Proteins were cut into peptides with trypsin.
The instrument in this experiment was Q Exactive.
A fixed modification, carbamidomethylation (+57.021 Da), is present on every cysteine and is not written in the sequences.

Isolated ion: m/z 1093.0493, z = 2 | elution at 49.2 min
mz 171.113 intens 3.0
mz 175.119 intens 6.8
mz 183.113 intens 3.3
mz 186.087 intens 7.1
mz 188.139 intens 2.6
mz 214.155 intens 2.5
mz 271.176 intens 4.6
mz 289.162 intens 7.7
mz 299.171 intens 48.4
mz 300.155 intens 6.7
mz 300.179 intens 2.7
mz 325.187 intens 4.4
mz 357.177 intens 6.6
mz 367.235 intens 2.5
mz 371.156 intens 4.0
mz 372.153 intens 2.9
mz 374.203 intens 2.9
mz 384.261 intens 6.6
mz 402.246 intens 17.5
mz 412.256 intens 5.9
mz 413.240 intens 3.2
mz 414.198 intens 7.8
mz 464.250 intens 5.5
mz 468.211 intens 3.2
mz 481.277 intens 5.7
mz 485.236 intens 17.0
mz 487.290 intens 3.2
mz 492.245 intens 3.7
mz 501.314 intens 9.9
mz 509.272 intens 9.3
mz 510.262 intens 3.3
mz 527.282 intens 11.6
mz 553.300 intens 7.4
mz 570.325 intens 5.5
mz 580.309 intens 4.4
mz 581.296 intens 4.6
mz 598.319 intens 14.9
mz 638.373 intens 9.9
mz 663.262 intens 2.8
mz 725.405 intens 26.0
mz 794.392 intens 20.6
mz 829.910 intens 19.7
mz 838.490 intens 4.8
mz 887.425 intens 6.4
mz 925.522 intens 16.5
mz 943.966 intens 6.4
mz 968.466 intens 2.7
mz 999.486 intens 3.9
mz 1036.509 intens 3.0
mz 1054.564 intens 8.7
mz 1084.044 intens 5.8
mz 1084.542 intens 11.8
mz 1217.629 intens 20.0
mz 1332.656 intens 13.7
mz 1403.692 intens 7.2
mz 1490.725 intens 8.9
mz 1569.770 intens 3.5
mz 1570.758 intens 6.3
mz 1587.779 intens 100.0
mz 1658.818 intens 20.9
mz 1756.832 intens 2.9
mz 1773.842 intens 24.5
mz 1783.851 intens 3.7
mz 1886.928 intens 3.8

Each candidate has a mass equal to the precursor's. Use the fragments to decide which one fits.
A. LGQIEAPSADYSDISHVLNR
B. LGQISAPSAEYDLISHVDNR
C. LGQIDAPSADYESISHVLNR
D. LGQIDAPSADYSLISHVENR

Option C: LGQIDAPSADYESISHVLNR.

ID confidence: almost certain, 99%
Ions assigned: 1587.779 [y14+], 299.171 [b3+], 725.405 [y6+], 1773.842 [y16+], 1658.818 [y15+], 794.392 [y14++], 1217.629 [y10+], 829.910 [y15++], 402.246 [y3+], 925.522 [y8+], 598.319 [b6+], 1332.656 [y11+], 1084.542 [precursor-NH3++], 527.282 [b5+], 501.314 [y4+], 638.373 [y5+], 509.272 [b5-H2O+], 1490.725 [y13+], 1054.564 [y9+], 414.198 [int GQID], 289.162 [y2+], 1403.692 [y12+], 186.087 [int GQ], 175.119 [y1+], 300.155 [int IDA], 357.177 [int QID], 384.261 [a4+], 943.966 [y17++], 887.425 [y16++], 1570.758 [y14-NH3+], 412.256 [b4+], 1084.044 [precursor-H2O++], 570.325 [a6+], 838.490 [y7+], 581.296 [b6-NH3+], 271.176 [a3+], 580.309 [b6-H2O+], 371.156 [int DAPS], 999.486 [y18-NH3++], 1886.928 [y17+], 1783.851 [b17+], 1569.770 [y14-H2O+], 1036.509 [y19++], 171.113 [b2+], 663.262 [int PSADYE], 300.179 [b3+ isotope], 968.466 [b10+]